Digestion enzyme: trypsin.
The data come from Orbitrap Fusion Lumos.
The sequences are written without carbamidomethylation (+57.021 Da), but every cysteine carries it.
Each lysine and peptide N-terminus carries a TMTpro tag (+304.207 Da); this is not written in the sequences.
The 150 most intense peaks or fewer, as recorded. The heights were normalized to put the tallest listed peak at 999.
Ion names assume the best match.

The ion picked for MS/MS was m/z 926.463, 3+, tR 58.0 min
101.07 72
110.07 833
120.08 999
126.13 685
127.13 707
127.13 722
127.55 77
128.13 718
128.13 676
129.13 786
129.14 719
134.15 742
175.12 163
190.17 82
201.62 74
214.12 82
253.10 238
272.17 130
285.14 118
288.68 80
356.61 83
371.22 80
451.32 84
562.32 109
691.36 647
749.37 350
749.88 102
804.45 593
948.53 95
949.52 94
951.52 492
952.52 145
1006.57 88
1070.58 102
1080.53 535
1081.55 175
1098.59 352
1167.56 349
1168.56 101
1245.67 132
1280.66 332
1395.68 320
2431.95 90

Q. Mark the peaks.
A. 175.12 (y1); 272.17 (y2); 1080.53 (y9); 1167.56 (y10); 1280.66 (y11); 1395.68 (y12); 562.32 (b2); 691.36 (b3); 804.45 (b4); 951.52 (b5); 1098.59 (b6); 1245.67 (b7); 749.37 (b9++); 1081.55 (b6-NH3); 253.10 (internal HD); 285.14 (internal FH); 101.07 (Q immonium); 110.07 (H immonium); 120.08 (F immonium); 126.13 (tag reporter); 127.13 (tag reporter); 127.13 (tag reporter); 128.13 (tag reporter); 128.13 (tag reporter); 129.13 (tag reporter); 129.14 (tag reporter); 134.15 (tag reporter); 749.88 (b9++ isotope); 952.52 (b5 isotope); 1168.56 (y10 isotope)

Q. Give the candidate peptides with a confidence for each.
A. EQELFFFHDLSPGSCFFLPR, confident

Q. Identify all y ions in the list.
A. y1, y2, y9, y10, y11 and y12.

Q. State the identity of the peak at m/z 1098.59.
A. You are looking at b6 at m/z 1098.59, which corresponds to the first 6 residues (EQELFF), charge 1+.